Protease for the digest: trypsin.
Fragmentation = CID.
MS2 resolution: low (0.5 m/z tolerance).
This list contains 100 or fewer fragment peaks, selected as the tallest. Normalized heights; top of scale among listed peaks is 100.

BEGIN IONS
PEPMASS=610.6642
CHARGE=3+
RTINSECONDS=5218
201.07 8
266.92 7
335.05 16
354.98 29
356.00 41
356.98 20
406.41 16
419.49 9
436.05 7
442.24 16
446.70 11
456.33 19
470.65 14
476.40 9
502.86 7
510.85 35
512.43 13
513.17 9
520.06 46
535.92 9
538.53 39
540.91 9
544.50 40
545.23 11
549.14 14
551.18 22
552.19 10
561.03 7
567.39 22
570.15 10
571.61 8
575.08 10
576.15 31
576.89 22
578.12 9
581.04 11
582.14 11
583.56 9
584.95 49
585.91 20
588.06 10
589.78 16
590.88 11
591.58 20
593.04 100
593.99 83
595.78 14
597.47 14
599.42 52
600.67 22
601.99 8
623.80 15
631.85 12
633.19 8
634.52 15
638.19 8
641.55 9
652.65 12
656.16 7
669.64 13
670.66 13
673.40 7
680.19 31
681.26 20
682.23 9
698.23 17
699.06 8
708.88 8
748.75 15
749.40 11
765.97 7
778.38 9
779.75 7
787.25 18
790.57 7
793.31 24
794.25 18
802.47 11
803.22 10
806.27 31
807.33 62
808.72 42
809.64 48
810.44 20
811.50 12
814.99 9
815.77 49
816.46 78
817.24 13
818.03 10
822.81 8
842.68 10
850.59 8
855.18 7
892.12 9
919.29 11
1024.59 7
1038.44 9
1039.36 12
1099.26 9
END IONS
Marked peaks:
806.27,y7
652.65,y11++
708.88,y12++ +L
510.85,y13+++ +I
808.72,y14++ +S
456.33,b8++
1024.59,b9 +I
570.15,b10++ +N
634.52,b11++ +E
842.68,b15++
545.23,y5-H2O
561.03,b10-H2O++
Best match: (cam)-GVSILRDLINEAMDVK
Confidence in the match: 0.35
Other possibilities: something else (prob. 0.65)